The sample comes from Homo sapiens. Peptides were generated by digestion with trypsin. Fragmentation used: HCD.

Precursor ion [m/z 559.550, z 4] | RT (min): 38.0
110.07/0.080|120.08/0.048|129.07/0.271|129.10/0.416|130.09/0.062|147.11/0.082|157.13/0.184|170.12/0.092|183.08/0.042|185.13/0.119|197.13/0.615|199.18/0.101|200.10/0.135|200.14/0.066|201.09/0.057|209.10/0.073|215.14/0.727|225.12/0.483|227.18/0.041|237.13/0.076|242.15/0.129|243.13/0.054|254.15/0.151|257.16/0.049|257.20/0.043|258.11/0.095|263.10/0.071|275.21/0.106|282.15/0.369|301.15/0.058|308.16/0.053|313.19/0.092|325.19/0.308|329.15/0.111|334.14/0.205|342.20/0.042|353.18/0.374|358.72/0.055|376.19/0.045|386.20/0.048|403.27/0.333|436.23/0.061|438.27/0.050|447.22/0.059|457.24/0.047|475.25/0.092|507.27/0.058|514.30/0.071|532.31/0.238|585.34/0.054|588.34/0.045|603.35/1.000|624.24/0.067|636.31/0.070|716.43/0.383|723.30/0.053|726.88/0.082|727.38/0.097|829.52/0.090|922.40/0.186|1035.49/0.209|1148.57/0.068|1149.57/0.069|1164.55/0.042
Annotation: {"147.11": "y1 +K", "275.21": "y2 +K", "403.27": "y4 +GA", "532.31": "y5 +E", "603.35": "y6 +A", "716.43": "y7 +I", "358.72": "y7^2", "829.52": "y8 +L", "726.88": "y14^2", "243.13": "b2 +EI", "129.10": "y1-H2O", "130.09": "y1-NH3", "257.20": "y2-H2O", "514.30": "y5-H2O", "585.34": "y6-H2O", "225.12": "b2-H2O", "282.15": "b3-H2O", "353.18": "b4-H2O", "215.14": "a2", "129.07": "internal GA", "157.13": "internal AI-CO", "183.08": "internal AE-H2O", "185.13": "internal AI", "199.18": "internal LI-CO", "200.10": "internal AQ", "200.14": "internal AK", "201.09": "internal AE", "209.10": "internal HA", "227.18": "internal LI", "237.13": "internal VH", "242.15": "internal IGA", "257.16": "internal GAK", "258.11": "internal AEG", "313.19": "internal IAQ", "329.15": "internal AEGA", "342.20": "internal DLI", "386.20": "internal EGAK", "436.23": "internal AQVH", "110.07": "Imm-H", "727.38": "y14^2 M+1"}
Best match: EIGAIAQVHAENGDLIAEGAKK with an M+1 precursor
Assignment confidence: 0.90
Theoretical neutral mass: 2233.1703 Da | Order not shown by the fragments: E1-I2, G3-V8, H9-D14, G19-A20